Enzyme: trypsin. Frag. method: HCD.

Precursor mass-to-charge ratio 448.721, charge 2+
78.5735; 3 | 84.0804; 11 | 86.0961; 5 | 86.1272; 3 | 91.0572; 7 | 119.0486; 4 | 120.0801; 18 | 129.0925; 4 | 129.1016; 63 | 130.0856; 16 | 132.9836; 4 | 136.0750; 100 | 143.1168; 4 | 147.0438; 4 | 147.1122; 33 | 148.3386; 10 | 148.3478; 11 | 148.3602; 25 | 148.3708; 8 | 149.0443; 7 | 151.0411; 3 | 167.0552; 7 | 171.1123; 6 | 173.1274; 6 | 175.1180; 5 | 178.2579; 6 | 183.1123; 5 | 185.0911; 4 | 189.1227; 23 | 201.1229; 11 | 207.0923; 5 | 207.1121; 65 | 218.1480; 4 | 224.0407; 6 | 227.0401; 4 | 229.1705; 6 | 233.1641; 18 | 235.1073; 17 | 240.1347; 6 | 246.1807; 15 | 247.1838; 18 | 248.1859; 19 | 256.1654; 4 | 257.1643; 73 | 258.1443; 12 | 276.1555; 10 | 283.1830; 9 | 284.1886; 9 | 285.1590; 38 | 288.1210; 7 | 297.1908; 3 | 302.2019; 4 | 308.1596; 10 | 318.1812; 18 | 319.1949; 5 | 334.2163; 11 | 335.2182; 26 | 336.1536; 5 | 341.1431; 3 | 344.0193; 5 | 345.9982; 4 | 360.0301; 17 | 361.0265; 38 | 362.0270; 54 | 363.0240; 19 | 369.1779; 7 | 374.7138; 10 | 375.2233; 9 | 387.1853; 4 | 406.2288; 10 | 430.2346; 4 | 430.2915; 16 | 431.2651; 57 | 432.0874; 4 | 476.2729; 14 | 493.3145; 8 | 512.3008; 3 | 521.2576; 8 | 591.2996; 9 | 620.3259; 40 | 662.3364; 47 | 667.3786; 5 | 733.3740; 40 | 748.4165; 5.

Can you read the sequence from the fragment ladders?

For the precursor at m/z 448.721 in charge state 2+, the neutral mass is 895.427 Da.

y-ion series, C-terminus onward, starting at 19.018 (water plus a proton):
y1 147.1122: +128.0944 = K
y2 276.1555: +129.0433 = E
y3 375.2233: +99.0678 = V
y4 476.2729: +101.0496 = T
y5 591.2996: +115.0267 = D
y6 662.3364: +71.0368 = A
y7 733.3740: +71.0376 = A
Remaining mass between the last y ion and MH+: 163.06 = Y

Peptide matched to the spectrum: YAADTVEK, computed mass 895.429 Da.

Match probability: 0.99
Marked peaks: y1 at 147.1122 | y2 at 276.1555 | y3 at 375.2233 | y4 at 476.2729 | y5 at 591.2996 | y6 at 662.3364 | y7 at 733.3740 | b2 at 235.1073 | y1-H2O at 129.1016 | y1-NH3 at 130.0856 | y2-H2O at 258.1443 | a2 at 207.1121 | int. ADT at 288.1210 | int. ADTV at 387.1853 | immonium K-NH3 at 84.0804 | immonium Y at 136.0750
Likely co-fragmented peptide: FKVDSTAK [z=2] - y2 at 218.1480 | y4 at 406.2288 | y5 at 521.2576 | y6 at 620.3259 | y7 at 748.4165